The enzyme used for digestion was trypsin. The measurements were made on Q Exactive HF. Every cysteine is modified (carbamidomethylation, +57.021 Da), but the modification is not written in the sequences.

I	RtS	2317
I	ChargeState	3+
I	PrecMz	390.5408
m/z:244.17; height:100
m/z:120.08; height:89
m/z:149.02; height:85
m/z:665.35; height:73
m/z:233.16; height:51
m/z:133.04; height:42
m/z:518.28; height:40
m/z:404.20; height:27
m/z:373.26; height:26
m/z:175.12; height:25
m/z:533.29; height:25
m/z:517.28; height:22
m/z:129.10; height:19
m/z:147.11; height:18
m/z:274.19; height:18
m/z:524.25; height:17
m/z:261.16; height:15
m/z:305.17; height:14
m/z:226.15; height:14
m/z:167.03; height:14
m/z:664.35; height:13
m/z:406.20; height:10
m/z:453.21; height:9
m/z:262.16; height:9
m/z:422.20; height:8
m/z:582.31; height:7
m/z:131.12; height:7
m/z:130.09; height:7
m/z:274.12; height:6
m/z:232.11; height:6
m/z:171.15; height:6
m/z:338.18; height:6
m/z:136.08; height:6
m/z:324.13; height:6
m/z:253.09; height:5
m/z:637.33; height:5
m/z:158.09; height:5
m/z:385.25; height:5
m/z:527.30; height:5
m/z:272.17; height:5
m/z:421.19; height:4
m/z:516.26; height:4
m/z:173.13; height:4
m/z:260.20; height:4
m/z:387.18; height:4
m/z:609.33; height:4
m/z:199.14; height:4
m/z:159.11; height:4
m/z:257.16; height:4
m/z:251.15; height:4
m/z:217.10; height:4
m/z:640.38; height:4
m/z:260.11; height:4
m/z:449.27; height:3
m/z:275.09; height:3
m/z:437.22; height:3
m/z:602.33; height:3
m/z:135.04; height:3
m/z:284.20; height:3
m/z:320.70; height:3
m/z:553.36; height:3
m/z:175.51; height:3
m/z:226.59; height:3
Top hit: SIHDALCVVR (favoured); else SIHDAICVVR (outside chance)
Marked peaks, taking the likeliest candidate: y(1)+ = 175.12; y(2)+ = 274.19; y(3)+ = 373.26; y(4)+ = 533.29; b(3)+ = 338.18; b(4)+ = 453.21; b(5)+ = 524.25; b(6)+ = 637.33; y(1)-NH3+ = 158.09; y(2)-NH3+ = 257.16; y(4)-NH3+ = 516.26; a(2)+ = 173.13; a(6)+ = 609.33; imm. C(cam) = 133.04